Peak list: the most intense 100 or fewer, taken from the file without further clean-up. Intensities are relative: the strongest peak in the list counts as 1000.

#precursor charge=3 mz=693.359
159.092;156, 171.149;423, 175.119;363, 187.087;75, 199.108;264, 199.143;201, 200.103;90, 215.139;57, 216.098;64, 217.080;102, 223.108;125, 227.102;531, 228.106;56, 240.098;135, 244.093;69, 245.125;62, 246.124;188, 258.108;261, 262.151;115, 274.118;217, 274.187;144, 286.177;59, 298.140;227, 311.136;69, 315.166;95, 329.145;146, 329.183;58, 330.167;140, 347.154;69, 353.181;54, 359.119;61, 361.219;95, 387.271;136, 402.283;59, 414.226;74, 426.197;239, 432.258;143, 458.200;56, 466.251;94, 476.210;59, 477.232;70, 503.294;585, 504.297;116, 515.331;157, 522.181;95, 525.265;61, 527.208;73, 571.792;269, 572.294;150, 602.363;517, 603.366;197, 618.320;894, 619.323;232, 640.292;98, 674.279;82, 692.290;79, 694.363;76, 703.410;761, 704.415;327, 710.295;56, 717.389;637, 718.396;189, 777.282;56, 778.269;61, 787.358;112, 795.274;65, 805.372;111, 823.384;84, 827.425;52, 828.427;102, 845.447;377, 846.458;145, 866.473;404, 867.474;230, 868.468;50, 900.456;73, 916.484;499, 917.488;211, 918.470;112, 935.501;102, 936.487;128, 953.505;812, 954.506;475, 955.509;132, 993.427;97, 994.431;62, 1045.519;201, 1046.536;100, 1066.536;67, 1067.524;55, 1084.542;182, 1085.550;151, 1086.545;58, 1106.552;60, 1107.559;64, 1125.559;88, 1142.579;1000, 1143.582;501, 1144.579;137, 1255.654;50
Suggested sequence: SSTAFSELLPEAQVDAAVSR (confidence 0.90)
Elemental formula: C89H144N24O33 | Theoretical neutral mass: 2077.0328 Da | Explained intensity: 53% | Backbone bonds with an ion: 14 of 19 | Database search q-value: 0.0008 | Taxon: Streptococcus mutans | Stretches of unproven order: S1-A4, F5-E7
Peak identities:
* 175.119 = y1
* 199.108 = int. PE-CO
* 200.103 = int. AQ
* 217.080 = int. SE
* 227.102 = int. PE
* 228.106 = int. PE M+1
* 245.125 = y2-NH3
* 258.108 = b3-H2O
* 262.151 = y2
* 298.140 = int. PEA
* 329.145 = b4-H2O
* 329.183 = int. AAVS
* 330.167 = int. SEL
* 347.154 = b4
* 361.219 = y3
* 414.226 = y8-H2O²⁺
* 426.197 = int. PEAQ
* 432.258 = y4
* 476.210 = b5-H2O
* 477.232 = int. FSEL
* 503.294 = y5
* 504.297 = y5 M+1
* 525.265 = int. PEAQV
* 571.792 = y11²⁺
* 572.294 = y11²⁺ M+1
* 618.320 = y6
* 619.323 = y6 M+1
* 640.292 = int. PEAQVD
* 710.295 = b7
* 717.389 = y7
* 718.396 = y7 M+1
* 805.372 = b8-H2O
* 823.384 = b8
* 828.427 = y8-NH3
* 845.447 = y8
* 846.458 = y8 M+1
* 916.484 = y9
* 917.488 = y9 M+1
* 1045.519 = y10
* 1125.559 = y11-NH3
* 1142.579 = y11
* 1143.582 = y11 M+1
* 1144.579 = y11 M+2
* 1255.654 = y12

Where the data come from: The sample derives from Streptococcus mutans serotype C. Peptides were generated by digestion with trypsin. The mass spectrometer used for acquisition was Q Exactive HF.